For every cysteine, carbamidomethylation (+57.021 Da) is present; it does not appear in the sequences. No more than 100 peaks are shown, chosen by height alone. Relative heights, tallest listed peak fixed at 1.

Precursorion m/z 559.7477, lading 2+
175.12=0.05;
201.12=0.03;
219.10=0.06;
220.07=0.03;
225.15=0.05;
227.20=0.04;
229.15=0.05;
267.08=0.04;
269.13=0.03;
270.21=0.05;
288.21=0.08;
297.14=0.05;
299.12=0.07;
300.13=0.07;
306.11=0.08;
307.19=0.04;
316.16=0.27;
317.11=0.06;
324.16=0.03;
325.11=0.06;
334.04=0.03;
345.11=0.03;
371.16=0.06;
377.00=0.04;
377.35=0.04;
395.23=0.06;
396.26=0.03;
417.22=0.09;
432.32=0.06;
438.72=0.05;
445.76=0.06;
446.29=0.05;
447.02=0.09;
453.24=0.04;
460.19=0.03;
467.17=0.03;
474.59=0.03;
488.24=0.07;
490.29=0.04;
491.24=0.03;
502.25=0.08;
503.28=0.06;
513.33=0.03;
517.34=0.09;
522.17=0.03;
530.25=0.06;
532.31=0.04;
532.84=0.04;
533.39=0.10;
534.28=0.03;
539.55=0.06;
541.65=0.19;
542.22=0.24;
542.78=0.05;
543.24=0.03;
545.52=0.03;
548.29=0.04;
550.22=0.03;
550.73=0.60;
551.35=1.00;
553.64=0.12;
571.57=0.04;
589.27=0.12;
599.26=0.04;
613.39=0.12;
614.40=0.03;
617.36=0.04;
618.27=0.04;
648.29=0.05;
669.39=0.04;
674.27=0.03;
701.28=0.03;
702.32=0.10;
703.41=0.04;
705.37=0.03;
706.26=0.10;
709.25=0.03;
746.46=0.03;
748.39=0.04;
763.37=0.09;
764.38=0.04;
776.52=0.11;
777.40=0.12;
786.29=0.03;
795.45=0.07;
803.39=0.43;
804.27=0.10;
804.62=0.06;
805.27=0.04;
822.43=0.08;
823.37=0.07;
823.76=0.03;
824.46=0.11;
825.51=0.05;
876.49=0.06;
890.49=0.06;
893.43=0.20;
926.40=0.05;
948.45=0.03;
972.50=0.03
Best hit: WETLSMAHSG [99%]
Modified residues: none
Precursor error: -4.8 ppm
Share of listed intensity explained: 27%
Precursor neutral mass: 1117.481 Da
Fragment annotation: prec-H2O++ at 550.73; y8 at 803.39; b2 at 316.16; y6 at 589.27; y8 M+1 at 804.27; y7 at 702.32; b3 at 417.22; y5 at 502.25; a2 at 288.21; b4 at 530.25; y4 at 371.16; y7 M+1 at 703.41; b6 at 748.39; b5-H2O at 599.26; b5 at 617.36

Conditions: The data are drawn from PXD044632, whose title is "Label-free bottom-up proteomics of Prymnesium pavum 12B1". The biological material was derived from Prymnesium parvum. Sample conditions: strain: 12B1; material: lyophilized cell pellet; extract: tryptic peptides (urea/SDS lysate). The peptides result from digestion with trypsin. Mass spectrometer: Orbitrap Fusion. Fragmentation method: CID. Fragments were measured at unit resolution, so match them within 0.5 m/z.